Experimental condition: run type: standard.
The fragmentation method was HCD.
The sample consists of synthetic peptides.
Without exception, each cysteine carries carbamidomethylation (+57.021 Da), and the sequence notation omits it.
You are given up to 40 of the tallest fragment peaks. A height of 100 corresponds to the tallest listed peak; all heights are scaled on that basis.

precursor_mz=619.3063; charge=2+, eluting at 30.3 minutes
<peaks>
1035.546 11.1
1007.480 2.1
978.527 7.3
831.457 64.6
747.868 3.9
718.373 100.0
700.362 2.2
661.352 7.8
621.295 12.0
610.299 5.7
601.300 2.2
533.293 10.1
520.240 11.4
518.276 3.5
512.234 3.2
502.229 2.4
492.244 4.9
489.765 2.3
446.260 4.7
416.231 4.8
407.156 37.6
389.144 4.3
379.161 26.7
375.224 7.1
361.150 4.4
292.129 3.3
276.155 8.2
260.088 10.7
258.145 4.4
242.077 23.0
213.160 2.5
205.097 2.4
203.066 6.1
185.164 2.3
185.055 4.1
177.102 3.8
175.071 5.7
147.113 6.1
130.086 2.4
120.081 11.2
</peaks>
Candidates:
1) DSGFIGQSAVEK - confident, 99%
Chemical formula: C53H84N14O20
Matched intensity: 93%
Backbone bonds with an ion: 10 of 11
Observed mass: 1236.598 Da
Interpreted peaks:
y7+ 718.373
y8+ 831.457
b4+ 407.156
a4+ 379.161
b3-H2O+ 242.077
b5+ 520.240
imm F 120.081
y10+ 1035.546
b3+ 260.088
y5+ 533.293
y2+ 276.155
y6+ 661.352
y9+ 978.527
y3+ 375.224
y1+ 147.113
b2+ 203.066
a2+ 175.071
prec-H2O++ 610.299
a5+ 492.244
y8++ 416.231
y4+ 446.260
y2-H2O+ 258.145
b4-H2O+ 389.144
b2-H2O+ 185.055
int GF-CO 177.102
y10++ 518.276
int SGF 292.129
y1-NH3+ 130.086
int GF 205.097
b5-H2O+ 502.229
y9++ 489.765
y7-H2O+ 700.362